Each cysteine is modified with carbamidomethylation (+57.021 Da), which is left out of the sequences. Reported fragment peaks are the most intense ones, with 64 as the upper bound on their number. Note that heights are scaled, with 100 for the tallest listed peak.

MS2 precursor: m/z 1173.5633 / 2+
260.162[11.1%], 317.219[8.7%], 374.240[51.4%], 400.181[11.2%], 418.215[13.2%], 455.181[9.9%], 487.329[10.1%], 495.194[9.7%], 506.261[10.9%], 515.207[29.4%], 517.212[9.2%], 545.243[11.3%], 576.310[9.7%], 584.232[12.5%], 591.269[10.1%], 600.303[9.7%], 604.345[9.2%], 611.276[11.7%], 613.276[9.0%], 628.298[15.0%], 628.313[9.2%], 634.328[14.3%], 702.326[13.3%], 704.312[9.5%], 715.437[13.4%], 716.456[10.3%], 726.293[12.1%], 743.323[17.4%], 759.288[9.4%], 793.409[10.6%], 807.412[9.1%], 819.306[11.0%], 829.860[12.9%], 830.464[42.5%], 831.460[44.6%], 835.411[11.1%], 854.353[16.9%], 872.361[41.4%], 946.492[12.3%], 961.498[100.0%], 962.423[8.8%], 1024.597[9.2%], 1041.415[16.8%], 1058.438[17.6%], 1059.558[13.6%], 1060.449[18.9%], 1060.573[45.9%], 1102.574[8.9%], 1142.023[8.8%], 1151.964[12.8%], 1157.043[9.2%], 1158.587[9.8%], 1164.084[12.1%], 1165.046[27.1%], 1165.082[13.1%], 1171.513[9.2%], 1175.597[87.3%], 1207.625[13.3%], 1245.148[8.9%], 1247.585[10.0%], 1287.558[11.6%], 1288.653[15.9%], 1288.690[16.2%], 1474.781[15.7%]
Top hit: DGNIDLDEWLDVMN(+0.98)DIIGGLK
How sure: almost certain
Also possible: none
PTMs: deamidation on N14
Chemical formula: C102H160N24O37S
Precursor error: +1.0 ppm
Bond coverage: 14 of 20
Residues the ladder does not order: D1-I4, D15-I16, G19-K21
Fragment annotation: 317.219 y3, 374.240 y4, 400.181 b4, 487.329 y5, 515.207 b5, 600.303 a6, 611.276 b6-NH3, 628.298 b6, 715.437 y7, 726.293 b7-NH3, 743.323 b7, 793.409 y14-H2O 2+, 830.464 y8, 831.460 y8 13C, 854.353 b8-H2O, 872.361 b8, 961.498 y9, 1041.415 b9-NH3, 1058.438 b9, 1060.573 y10, 1158.587 y11-NH3, 1165.046 precursor-NH3 2+, 1171.513 b10, 1175.597 y11, 1288.690 y12, 1474.781 y13

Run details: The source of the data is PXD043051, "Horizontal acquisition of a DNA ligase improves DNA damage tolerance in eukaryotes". The biological material was derived from Adineta vaga. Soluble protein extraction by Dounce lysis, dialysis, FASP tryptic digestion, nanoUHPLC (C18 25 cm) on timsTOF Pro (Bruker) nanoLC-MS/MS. Sample details: material: whole animal soluble protein extract. The digest was prepared with trypsin. Recorded on timsTOF Pro.